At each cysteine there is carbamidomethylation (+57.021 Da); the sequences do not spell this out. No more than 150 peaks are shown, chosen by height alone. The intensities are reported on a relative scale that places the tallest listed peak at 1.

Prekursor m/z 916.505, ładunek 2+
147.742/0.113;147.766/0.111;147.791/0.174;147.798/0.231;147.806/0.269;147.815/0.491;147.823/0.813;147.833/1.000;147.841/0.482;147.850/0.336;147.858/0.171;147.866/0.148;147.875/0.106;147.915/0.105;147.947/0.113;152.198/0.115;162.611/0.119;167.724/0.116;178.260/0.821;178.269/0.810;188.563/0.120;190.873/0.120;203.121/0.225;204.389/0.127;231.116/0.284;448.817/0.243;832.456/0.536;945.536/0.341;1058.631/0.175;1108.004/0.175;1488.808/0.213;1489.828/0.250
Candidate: MVIPTTMLLPTTWLSK [highly likely]
Mods: none; Chemical formula: C85H142N18O22S2; Theoretical neutral mass: 1830.9988 Da; Explained intensity: 19%; Bond coverage: 5 of 15; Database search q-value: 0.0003; From protein: NADH-ubiquinone oxidoreductase chain 4 (ND4, A0A895G7S4); Location: 4-19; Residues the ladder does not order: M1-V2, P4-M7, P10-K16
Fragment annotation:
m/z 203.12: a2
m/z 231.12: b2
m/z 832.46: y7
m/z 945.54: y8
m/z 1058.63: y9
m/z 1488.81: y13

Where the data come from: Putamen and entorhinal cortex patches lysed in RIPA; 5 µg protein short SDS-PAGE, in-gel trypsin digestion, peptide extraction; label-free LC-MS/MS on Orbitrap Fusion Lumos. The sample: organism: Papio (baboon). Cleaved with trypsin. The measurements used Orbitrap Fusion Lumos as the mass spectrometer and HCD for fragmentation.